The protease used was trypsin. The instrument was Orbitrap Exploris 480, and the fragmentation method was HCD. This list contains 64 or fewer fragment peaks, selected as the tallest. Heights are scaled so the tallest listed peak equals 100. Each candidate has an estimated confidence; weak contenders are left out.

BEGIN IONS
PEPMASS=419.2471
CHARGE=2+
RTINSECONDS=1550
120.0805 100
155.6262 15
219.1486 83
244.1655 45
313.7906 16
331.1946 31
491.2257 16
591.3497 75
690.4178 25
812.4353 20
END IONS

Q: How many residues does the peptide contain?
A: Residues: 7.

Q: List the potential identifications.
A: FVFISPK (confidence 99%)

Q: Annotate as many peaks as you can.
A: F immonium at 120.0805; a2 at 219.1486; y5 at 591.3497; y2 at 244.1655; y3 at 331.1946; y6 at 690.4178

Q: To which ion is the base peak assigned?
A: It is F immonium at m/z 120.0805: the immonium ion of phenylalanine.

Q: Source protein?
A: Aspartate carbamoyltransferase (pyrB, A0A4P9C8L9), residues 183 to 189.

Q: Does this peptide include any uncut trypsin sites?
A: Missed sites: 0.

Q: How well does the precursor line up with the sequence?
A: The theoretical value, m/z 419.2471, yields a relative error of 0.0 ppm.